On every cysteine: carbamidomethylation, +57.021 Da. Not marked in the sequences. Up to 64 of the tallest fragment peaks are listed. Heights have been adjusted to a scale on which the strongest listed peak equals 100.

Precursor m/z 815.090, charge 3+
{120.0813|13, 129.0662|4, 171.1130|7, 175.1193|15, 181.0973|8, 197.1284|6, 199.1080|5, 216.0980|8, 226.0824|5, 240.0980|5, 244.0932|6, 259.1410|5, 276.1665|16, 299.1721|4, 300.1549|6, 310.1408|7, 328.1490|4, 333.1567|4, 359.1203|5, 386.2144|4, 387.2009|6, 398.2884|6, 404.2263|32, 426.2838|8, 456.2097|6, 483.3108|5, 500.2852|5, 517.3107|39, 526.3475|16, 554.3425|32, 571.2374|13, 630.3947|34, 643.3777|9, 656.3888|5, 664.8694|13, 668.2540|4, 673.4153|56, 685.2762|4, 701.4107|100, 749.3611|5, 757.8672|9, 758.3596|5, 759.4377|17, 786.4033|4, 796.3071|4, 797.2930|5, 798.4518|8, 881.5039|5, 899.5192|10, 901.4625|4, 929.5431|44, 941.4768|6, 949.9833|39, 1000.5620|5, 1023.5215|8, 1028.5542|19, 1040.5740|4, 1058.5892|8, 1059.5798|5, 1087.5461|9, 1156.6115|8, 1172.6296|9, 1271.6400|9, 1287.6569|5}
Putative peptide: RVGIGAFPTEQDNEIGELLQTR
Match confidence: 0.99
Other candidates: none
Elemental formula: C105H171N31O36
Theoretical neutral mass: 2442.2503 Da
Bonds covered: 15 of 21
Organism: Homo sapiens
Neutral mass: 2442.248 Da
Identified fragments: imm(F) (120.0813), internal-GA (129.0662), internal-GI (171.1130), y1 (175.1193), internal-PT-18 (181.0973), internal-PT (199.1080), internal-QD-28 (216.0980), internal-QD (244.0932), y2-17 (259.1410), y2 (276.1665), internal-GIGA (299.1721), internal-EIG (300.1549), internal-PTE-18 (310.1408), internal-PTE (328.1490), internal-DNE (359.1203), y3-18 (386.2144), y3-17 (387.2009), a4 (398.2884), y3 (404.2263), b4 (426.2838), internal-PTEQ (456.2097), y4-17 (500.2852), y4 (517.3107), a6 (526.3475), b6 (554.3425), internal-PTEQD (571.2374), y5 (630.3947), a7 (673.4153), internal-PTEQDN (685.2762), b7 (701.4107), b14-17(2+) (749.3611), b14(2+) (757.8672), y6 (759.4377), b9-18 (881.5039), b9 (899.5192), y8 (929.5431), a10 (1000.5620), b10 (1028.5542), y9-18 (1040.5740), y9 (1058.5892), b11 (1156.6115), y10 (1172.6296), b12 (1271.6400), y11 (1287.6569)

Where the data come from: Derived from Homo sapiens. The fragments were produced by HCD.